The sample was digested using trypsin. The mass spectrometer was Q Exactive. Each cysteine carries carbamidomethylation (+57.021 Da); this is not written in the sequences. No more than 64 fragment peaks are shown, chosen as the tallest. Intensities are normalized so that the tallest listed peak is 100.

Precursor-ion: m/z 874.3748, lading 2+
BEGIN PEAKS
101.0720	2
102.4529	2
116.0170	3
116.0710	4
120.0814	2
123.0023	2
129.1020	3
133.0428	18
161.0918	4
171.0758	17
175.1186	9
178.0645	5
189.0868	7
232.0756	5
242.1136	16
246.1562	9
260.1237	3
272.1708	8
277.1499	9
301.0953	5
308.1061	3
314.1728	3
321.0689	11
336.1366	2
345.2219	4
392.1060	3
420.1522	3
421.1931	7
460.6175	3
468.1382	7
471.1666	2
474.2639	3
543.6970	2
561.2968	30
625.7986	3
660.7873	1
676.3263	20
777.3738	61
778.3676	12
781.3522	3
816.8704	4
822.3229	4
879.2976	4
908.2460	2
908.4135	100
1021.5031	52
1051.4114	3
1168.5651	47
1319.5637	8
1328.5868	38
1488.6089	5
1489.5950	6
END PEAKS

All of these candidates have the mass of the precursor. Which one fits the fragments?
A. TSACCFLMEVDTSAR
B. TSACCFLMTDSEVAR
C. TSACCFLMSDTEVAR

TSACCFLMTDSEVAR, listed as B.

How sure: 0.99
Peak identities: [(908.4135, "y8"), (777.3738, "y7"), (1021.5031, "y9"), (1168.5651, "y10"), (1328.5868, "y11"), (561.2968, "y5"), (676.3263, "y6"), (133.0428, "imm. C(cam)"), (171.0758, "b2-H2O"), (242.1136, "b3-H2O"), (321.0689, "internal-CC"), (246.1562, "y2"), (175.1186, "y1"), (468.1382, "internal-CCF"), (189.0868, "b2"), (421.1931, "internal-CFL"), (232.0756, "internal-AC"), (1488.6089, "y12"), (161.0918, "a2"), (345.2219, "y3"), (822.3229, "b7-H2O"), (392.1060, "internal-ACC"), (260.1237, "b3"), (420.1522, "b4"), (308.1061, "internal-CF"), (474.2639, "y4"), (120.0814, "imm. F")]